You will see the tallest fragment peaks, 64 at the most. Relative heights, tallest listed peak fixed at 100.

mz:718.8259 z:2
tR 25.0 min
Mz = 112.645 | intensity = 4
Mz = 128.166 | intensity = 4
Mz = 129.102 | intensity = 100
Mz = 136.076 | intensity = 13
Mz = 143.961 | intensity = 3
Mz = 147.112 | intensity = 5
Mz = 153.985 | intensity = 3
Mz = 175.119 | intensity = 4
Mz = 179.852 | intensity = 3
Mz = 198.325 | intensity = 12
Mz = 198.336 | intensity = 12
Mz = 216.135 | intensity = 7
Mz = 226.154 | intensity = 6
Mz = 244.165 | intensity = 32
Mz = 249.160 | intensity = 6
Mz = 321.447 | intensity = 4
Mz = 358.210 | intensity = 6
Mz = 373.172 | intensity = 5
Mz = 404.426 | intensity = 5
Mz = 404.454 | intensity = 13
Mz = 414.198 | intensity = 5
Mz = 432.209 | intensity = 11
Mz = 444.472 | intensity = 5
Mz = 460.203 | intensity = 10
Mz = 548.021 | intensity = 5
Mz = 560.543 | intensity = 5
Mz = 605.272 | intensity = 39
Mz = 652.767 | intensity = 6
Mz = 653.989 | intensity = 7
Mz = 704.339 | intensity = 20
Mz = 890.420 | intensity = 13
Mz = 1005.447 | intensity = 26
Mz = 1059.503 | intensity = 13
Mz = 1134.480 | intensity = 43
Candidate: SSKEDWVC[+57.0215]SNPK, 0.99
Elemental formula: C60H93N17O22S
Precursor error: -2.0 ppm
Intensity explained: 72%
Bond coverage: 8 of 11
Precursor neutral mass: 1435.637 Da
Identified fragments:
y_1: 147.112
y_2: 244.165
y_3: 358.210
y_5: 605.272
y_6: 704.339
y_7: 890.420
y_8: 1005.447
y_9: 1134.480
b_4: 432.209
y_1-H2O: 129.102
y_2-H2O: 226.154
b_4-H2O: 414.198
int. SK: 216.135
int. KED: 373.172
int. SKED: 460.203

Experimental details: In terms of species, the sample is from Schistosoma mansoni. Sample conditions: material: esophageal fragment; time: adult, 45 days after mouse infection. Enzymatic digestion was performed using trypsin.